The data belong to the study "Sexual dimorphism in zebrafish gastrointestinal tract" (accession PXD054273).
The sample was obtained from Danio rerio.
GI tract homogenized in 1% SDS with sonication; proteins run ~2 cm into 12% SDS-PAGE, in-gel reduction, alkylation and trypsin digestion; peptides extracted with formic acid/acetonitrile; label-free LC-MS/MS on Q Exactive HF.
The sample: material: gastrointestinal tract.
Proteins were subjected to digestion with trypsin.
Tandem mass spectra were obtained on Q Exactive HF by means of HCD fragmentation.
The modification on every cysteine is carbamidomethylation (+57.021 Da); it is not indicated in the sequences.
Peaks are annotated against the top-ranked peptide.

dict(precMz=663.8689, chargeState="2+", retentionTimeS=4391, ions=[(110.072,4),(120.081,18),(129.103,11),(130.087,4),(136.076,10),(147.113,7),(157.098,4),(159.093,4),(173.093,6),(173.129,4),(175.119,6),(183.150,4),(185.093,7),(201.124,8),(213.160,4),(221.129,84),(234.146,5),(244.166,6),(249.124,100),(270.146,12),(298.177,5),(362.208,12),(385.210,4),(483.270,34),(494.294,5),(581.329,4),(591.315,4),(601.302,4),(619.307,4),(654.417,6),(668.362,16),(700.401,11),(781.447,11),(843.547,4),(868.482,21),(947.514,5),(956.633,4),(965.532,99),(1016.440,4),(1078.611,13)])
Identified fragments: imm F at 120.081; y1-H2O+ at 129.103; y1-NH3+ at 130.087; y1+ at 147.113; int. PS-CO at 157.098; int. SI-CO at 173.129; int. PS at 185.093; int. SI at 201.124; a2+ at 221.129; y2+ at 234.146; b2+ at 249.124; int. LPS at 298.177; b3+ at 362.208; int. PSIS at 385.210; y9++ at 483.270; y4+ at 494.294; y5+ at 581.329; int. PSISSF at 619.307; y6+ at 668.362; y7+ at 781.447; y8+ at 868.482; y9-H2O+ at 947.514; y9+ at 965.532; y10+ at 1078.611
Putative IDs: {"TFLPSISSFLSK": "very high, 99%"}
Modified residues: none
Molecular formula: C63H99N13O18
Bond coverage: 9 of 11
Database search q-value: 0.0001
Protein: Guided entry of tail-anchored proteins factor 1 (get1, Q6DRM0)
Location: 22-33
Taxon: Danio rerio
Measured neutral mass: 1325.723 Da
Residues the ladder does not order: T1-F2, F9-L10